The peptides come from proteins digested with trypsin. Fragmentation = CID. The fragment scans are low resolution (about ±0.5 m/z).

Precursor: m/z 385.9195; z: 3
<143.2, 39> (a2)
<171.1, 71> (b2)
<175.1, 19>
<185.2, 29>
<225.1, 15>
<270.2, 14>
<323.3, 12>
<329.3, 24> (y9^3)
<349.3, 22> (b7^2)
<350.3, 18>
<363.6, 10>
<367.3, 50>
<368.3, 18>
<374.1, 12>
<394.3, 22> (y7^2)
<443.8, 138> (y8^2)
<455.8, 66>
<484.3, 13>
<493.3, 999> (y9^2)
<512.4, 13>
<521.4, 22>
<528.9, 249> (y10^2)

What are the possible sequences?
VAVVTNLK(+8)PAK(+8)
Posterior probability: 99%

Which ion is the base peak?
The peak at m/z 493.3 is the ion y9^2, which here means the last 9 residues (VVTNLKPAK), charge 2+.